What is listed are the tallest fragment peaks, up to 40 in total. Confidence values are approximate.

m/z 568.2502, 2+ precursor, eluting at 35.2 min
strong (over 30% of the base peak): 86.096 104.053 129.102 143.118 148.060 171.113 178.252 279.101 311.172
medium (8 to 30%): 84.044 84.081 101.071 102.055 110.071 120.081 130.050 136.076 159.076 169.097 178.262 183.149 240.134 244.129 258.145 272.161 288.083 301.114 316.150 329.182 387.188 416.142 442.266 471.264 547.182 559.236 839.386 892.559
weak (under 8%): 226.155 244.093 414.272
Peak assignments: 148.060 (y1), 279.101 (y2), 171.113 (b2), 258.145 (b3), 329.182 (b4), 442.266 (b5), 130.050 (y1-H2O), 240.134 (b3-H2O), 311.172 (b4-H2O), 839.386 (b9-H2O), 143.118 (a2), 414.272 (a5), 159.076 (internal-SA), 244.093 (internal-DQ), 272.161 (internal-ISA), 288.083 (internal-DGD), 301.114 (internal-GDQ), 387.188 (internal-SALD), 416.142 (internal-DGDQ), 84.044 (imm E-H2O), 86.096 (imm L/I), 101.071 (imm Q), 102.055 (imm E), 104.053 (imm M)
Best candidate: GISALDGDQME - 0.99
Modified residues: none
Theoretical neutral mass: 1134.4863 Da
Share of listed intensity explained: 69%
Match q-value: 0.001
Source protein: Heterogeneous nuclear ribonucleoprotein U (HNRNPU, Q00839)
Residues: 95-105
Precursor neutral mass: 1134.486 Da
Residues the ladder does not order: G1-I2, D6-Q9

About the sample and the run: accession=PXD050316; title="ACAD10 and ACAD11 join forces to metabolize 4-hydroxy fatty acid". Species sampled: Homo sapiens. Sample details: material: cell lysate affinity pull-down; extract: anti-HA pull-down. The proteins underwent Glu-C digestion. Instrument: Orbitrap Fusion Lumos; fragmentation: HCD.